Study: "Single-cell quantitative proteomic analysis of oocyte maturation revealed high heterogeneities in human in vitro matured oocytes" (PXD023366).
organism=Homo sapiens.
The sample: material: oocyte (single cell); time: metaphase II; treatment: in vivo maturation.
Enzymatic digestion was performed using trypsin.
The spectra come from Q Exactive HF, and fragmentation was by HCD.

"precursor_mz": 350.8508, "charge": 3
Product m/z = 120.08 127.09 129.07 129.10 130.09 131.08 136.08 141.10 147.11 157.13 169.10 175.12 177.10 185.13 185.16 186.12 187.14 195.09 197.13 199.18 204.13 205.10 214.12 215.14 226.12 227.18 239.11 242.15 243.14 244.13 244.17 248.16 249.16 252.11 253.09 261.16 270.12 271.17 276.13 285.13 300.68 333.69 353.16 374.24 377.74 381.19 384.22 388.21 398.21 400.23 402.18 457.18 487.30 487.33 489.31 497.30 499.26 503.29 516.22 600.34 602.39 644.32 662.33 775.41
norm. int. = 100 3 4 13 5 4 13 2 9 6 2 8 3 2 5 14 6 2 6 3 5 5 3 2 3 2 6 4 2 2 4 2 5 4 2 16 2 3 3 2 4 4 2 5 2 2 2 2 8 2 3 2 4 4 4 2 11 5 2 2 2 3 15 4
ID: FGALYTHNK [99%]
PTMs: none
Elemental formula: C49H71N13O13
Mass error: +1.1 ppm
Cleavages seen: 7 of 8
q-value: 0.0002
Taxon: Homo sapiens
Measured neutral mass: 1049.531 Da
Labelled peaks:
120.08 Imm-F
129.07 internal GA
129.10 y1-H2O
130.09 y1-NH3
131.08 y2++
136.08 Imm-Y
147.11 y1
157.13 internal AL-CO
177.10 a2
185.13 internal AL
205.10 b2
239.11 internal TH
242.15 internal GAL
243.14 y2-H2O
244.13 y2-NH3
252.11 internal HN
261.16 y2
276.13 b3
353.16 internal THN
381.19 y3-NH3
388.21 y6++
398.21 y3
402.18 internal YTH
499.26 y4
516.22 internal YTHN
644.32 y5-H2O
662.33 y5
775.41 y6